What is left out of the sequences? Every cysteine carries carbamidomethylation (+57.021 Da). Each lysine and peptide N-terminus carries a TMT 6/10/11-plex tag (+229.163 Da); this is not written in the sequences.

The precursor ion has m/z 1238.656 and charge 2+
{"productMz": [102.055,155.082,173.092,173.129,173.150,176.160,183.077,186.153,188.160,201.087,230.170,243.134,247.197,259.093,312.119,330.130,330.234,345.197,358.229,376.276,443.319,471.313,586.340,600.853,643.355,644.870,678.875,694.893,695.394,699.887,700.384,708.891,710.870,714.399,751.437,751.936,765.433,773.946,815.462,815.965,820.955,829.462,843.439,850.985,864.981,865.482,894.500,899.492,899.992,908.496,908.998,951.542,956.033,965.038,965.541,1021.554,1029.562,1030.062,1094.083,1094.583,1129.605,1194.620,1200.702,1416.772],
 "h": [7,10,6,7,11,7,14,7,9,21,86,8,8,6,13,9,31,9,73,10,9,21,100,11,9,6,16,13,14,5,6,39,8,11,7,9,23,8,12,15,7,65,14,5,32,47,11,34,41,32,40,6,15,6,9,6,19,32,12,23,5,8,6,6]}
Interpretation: QIDQEKSELQASLEEAEA (prob. 90%)
Chemical formula: C99[13C]8H176N24[15N]2O40; Explained intensity: 73%; Backbone bonds with an ion: 15 of 17; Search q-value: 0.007
Annotation:
b_3	586.340
intact tag	230.170
b_1	358.229
b_10++	829.462
b_11++ iso1	865.482
b_12-H2O++ iso1	899.992
b_12++ iso1	908.998
b_12-H2O++	899.492
b_12++	908.496
b_11++	864.981
b_14++ iso1	1030.062
a_1	330.234
b_9++	765.433
b_15++ iso1	1094.583
y_2-H2O	201.087
b_2	471.313
b_14++	1029.562
b_13-H2O++	956.033
b_5	843.439
internal EEA-H2O	312.119
b_15++	1094.083
b_4	714.399
internal EEA	330.130
a_2	443.319
b_13++ iso1	965.541
internal EL	243.134
b_10-NH3++	820.955
immonium E	102.055
b_8	1416.772
b_13++	965.038
b_6	1200.702
internal EE	259.093
b_16++	1129.605

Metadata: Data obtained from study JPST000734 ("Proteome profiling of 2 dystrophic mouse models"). The analysed material came from Mus musculus. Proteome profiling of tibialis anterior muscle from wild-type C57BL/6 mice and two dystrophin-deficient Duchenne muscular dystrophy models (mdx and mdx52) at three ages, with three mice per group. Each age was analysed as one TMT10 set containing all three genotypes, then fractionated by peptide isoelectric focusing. Digest: trypsin. Acquisition: HCD on Q Exactive.